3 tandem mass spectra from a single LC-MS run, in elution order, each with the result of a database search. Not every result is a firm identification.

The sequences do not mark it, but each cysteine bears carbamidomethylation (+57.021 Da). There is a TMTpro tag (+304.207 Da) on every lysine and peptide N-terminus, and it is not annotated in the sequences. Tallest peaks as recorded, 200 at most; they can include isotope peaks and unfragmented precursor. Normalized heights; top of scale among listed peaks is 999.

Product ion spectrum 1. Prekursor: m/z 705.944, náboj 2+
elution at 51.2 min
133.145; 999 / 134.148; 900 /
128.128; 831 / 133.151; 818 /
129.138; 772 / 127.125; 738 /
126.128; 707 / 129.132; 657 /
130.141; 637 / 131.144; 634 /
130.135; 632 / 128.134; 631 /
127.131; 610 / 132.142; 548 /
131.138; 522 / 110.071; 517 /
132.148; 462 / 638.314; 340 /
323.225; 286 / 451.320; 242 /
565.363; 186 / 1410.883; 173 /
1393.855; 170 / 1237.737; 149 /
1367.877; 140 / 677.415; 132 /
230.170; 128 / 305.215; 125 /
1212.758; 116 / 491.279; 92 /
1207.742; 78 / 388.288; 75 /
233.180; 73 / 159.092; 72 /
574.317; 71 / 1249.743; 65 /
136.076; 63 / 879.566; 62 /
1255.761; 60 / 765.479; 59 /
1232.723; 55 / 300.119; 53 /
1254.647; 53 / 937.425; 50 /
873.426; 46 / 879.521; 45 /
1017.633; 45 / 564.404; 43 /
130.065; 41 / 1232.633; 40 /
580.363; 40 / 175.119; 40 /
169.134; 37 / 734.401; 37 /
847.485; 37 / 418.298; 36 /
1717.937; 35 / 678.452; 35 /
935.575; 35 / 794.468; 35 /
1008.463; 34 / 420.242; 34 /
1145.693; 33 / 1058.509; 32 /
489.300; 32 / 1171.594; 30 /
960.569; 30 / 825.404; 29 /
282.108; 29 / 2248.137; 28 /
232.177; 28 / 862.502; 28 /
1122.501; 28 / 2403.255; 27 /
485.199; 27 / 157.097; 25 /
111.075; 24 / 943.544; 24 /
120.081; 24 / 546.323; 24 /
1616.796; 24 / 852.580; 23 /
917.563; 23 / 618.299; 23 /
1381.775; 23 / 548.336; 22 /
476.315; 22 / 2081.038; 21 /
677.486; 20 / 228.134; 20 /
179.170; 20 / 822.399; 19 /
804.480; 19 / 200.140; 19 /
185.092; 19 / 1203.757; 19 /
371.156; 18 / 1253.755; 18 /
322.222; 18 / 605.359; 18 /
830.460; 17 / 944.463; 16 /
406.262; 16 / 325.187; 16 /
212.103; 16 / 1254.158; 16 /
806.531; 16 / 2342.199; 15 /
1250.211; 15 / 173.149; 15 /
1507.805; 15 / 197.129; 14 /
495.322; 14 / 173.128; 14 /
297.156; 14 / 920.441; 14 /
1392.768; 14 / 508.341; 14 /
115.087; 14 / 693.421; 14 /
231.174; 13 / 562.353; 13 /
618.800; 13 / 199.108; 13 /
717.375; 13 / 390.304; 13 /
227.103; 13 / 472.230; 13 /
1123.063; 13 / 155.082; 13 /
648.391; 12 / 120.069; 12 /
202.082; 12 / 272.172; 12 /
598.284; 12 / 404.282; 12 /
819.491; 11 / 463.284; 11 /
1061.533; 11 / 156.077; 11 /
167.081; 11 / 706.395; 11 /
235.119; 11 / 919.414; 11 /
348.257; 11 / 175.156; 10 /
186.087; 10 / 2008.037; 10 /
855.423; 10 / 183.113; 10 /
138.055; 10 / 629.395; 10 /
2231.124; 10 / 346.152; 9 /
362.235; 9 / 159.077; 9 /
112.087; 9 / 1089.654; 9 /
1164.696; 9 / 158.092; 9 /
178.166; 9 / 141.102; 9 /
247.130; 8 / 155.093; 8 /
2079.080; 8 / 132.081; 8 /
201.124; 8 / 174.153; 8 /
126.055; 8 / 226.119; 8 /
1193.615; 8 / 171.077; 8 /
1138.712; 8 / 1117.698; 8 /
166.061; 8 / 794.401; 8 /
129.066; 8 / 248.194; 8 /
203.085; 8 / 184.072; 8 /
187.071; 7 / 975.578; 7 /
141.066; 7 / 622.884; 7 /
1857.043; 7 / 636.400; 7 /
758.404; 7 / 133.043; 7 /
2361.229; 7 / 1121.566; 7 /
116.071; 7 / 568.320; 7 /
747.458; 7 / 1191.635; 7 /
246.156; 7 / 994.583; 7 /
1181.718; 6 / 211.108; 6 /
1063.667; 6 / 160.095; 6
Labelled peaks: none made
Best hit: unknown

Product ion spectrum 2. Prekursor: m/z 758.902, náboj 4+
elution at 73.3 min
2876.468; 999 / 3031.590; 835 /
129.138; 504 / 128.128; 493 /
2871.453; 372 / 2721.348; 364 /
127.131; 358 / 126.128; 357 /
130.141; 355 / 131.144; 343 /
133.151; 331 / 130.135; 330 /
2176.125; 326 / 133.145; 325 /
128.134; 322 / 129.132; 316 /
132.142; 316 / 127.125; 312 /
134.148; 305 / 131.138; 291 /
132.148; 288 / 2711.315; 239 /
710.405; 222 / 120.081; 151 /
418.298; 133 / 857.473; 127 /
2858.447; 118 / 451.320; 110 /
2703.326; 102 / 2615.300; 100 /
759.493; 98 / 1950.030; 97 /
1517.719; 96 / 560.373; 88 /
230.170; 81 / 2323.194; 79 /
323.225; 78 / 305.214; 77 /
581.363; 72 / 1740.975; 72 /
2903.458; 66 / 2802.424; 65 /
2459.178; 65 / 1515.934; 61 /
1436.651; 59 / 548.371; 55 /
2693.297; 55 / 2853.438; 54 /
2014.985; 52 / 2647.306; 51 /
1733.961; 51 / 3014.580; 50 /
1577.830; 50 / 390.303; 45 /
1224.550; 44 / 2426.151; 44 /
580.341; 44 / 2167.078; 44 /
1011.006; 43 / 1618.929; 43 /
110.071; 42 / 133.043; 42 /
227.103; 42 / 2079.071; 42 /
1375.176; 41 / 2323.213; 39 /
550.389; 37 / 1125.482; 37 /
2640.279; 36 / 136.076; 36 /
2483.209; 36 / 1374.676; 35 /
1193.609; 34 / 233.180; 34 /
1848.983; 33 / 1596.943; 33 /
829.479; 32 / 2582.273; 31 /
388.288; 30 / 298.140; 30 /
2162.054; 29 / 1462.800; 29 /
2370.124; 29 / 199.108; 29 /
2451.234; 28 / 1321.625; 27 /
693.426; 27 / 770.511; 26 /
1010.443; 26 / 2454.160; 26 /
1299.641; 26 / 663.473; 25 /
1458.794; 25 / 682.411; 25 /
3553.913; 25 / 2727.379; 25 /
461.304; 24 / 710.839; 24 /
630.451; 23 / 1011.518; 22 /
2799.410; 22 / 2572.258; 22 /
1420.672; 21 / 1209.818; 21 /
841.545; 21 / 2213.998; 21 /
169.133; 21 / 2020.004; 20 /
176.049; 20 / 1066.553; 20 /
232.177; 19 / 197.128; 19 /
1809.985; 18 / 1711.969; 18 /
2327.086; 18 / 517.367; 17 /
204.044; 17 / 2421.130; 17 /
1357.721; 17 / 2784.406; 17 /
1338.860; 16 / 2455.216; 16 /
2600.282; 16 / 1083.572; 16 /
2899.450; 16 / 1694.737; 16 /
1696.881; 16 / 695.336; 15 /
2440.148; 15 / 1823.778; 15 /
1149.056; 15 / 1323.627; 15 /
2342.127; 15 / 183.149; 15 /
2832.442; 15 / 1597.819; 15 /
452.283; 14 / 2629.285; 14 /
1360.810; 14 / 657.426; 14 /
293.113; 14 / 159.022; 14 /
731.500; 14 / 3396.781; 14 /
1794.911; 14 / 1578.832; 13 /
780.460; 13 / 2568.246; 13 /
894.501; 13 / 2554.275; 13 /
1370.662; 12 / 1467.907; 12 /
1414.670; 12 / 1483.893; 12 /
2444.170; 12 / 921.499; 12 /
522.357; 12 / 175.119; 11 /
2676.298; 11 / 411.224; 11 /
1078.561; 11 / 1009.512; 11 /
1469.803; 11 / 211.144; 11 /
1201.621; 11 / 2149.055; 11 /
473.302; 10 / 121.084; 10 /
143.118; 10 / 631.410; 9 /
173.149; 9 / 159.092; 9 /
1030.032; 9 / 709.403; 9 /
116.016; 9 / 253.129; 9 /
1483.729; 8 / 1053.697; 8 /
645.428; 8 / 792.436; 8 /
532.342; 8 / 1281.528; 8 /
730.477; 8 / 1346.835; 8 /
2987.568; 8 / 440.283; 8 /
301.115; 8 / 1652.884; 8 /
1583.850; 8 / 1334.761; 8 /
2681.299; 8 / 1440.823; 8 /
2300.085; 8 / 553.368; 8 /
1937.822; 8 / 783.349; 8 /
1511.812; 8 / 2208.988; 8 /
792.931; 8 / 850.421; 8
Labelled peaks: imm. F at 120.08; imm. F isotope at 121.08; reporter at 126.13; reporter at 127.13; reporter at 127.13; reporter at 128.13; reporter at 128.13; reporter at 129.13; reporter at 129.14; reporter at 130.14; reporter at 130.14; reporter at 131.14; reporter at 131.14; reporter at 132.14; reporter at 132.15; reporter at 133.15; reporter at 133.15; reporter at 134.15; imm. Y at 136.08; tag ion at 305.21; a1 at 390.30; b1 at 418.30; y1 at 451.32; y2 at 550.39; a2 at 553.37; b2 at 581.36; y3 at 663.47; a3 at 682.41; b3 at 710.41; a4 at 829.48; b4 at 857.47; b6 at 1083.57; y5 at 1209.82; b8 at 1299.64; y6 at 1338.86; b9 at 1436.65; y7 at 1467.91; y8 at 1596.94; b11 at 1694.74; y9 at 1733.96; b12 at 1823.78; y10 at 1848.98; b13 at 1937.82; y11 at 1950.03; y12 at 2079.07; y13 at 2176.13; y14 at 2323.19; a14 at 2342.13; b14 at 2370.12; a15 at 2455.22; b15 at 2483.21; a16 at 2554.28; b16 at 2582.27; y16 at 2615.30
Best hit: IYEFPETDDEEENKLVK with a sodium ion in place of a proton (+21.982 Da) (unlocalised)
Confidence: 90%

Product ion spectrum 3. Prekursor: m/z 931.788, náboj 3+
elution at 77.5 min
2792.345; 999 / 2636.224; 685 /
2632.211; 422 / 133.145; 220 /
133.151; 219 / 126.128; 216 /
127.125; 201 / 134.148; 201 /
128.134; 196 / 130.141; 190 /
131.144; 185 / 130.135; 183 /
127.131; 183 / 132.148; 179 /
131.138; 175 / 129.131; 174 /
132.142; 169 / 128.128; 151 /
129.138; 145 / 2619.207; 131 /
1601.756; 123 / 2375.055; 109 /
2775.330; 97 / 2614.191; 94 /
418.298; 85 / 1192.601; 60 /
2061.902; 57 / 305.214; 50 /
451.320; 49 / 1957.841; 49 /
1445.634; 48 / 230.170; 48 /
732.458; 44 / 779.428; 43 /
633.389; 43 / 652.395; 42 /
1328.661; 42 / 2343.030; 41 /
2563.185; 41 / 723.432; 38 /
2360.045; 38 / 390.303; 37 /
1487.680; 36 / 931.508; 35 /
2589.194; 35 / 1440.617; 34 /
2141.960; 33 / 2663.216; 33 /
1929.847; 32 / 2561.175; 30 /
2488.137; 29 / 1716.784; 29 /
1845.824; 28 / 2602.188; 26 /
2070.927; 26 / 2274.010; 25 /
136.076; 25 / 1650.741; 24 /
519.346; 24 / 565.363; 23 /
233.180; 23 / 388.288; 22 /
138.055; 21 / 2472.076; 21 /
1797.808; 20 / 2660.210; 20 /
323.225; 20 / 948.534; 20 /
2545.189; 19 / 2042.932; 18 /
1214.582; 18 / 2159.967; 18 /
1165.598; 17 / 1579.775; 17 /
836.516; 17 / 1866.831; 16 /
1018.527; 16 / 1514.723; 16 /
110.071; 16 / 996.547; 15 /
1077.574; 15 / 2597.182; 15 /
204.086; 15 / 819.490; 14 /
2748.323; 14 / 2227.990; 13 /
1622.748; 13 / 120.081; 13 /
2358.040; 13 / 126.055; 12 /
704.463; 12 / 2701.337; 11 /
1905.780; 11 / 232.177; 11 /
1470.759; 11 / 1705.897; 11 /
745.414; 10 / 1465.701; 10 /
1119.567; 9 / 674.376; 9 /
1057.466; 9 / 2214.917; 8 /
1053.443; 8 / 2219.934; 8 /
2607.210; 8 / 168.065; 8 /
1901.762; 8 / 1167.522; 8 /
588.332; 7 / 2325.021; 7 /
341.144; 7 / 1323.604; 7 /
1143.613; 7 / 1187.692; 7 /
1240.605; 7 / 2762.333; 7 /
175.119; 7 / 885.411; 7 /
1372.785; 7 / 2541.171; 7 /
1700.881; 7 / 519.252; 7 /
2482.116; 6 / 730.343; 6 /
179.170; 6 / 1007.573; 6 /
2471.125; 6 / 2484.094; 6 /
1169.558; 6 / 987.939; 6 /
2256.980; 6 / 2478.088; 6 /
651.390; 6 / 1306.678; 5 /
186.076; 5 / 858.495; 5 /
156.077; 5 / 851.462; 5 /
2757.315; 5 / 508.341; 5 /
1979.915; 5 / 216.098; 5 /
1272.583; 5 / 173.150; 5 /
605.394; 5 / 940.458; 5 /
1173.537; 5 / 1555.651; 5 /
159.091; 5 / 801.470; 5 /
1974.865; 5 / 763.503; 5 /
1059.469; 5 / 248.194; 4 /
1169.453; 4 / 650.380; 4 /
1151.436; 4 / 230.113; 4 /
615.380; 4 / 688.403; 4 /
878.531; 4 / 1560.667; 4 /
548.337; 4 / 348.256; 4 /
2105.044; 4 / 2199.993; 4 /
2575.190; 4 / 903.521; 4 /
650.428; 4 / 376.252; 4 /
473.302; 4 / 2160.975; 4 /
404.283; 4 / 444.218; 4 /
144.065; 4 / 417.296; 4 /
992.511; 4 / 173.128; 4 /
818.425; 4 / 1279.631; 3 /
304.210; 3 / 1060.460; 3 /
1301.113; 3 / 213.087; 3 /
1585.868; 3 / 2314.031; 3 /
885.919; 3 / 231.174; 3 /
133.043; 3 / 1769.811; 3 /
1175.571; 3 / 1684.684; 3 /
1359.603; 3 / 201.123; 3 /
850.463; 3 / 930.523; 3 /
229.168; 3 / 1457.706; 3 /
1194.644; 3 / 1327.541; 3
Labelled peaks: imm. F at 120.08; reporter at 126.13; reporter at 127.13; reporter at 127.13; reporter at 128.13; reporter at 128.13; reporter at 129.13; reporter at 129.14; reporter at 130.14; reporter at 130.14; reporter at 131.14; reporter at 131.14; reporter at 132.14; reporter at 132.15; imm. C(cam) at 133.04; reporter at 133.15; reporter at 133.15; reporter at 134.15; imm. Y at 136.08; tag ion at 305.21; a1 at 390.30; b1 at 418.30; y1 at 451.32; b2 at 519.35; y2-NH3 at 548.34; y2 at 565.36; a3 at 605.39; b3-H2O at 615.38; b3 at 633.39; y3 at 652.40; a4 at 704.46; y4 at 723.43; b4 at 732.46; b5 at 819.49; y5 at 836.52; b6 at 948.53; y14++ at 987.94; y6 at 996.55; b7 at 1077.57; y7 at 1143.61; b8-NH3 at 1175.57; b8 at 1192.60; b9 at 1279.63; y8 at 1306.68; y9 at 1457.71; b11 at 1487.68; y10 at 1514.72; y11 at 1601.76; a12 at 1622.75; b12 at 1650.74; y12 at 1716.78; a13 at 1769.81; b13 at 1797.81; y13 at 1845.82; a14 at 1929.85; b14 at 1957.84; y14 at 1974.87; a15 at 2042.93; y15 at 2061.90; b15 at 2070.93; b16 at 2141.96; b18-H2O at 2325.02; b18 at 2343.03; y18-H2O at 2358.04
Best hit: ITNVSEEDSGEYFCLASNK with a sodium ion in place of a proton (+21.982 Da); the site is not settled
Confidence: 90%

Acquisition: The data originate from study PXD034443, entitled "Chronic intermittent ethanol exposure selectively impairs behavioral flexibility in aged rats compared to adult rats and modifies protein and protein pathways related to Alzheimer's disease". Sample species: Rattus norvegicus. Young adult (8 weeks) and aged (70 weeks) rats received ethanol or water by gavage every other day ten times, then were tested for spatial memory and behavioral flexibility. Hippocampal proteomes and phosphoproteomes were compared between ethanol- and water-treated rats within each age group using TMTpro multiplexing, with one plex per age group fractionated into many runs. Digestion was done with trypsin. The instrument used was Q Exactive HF.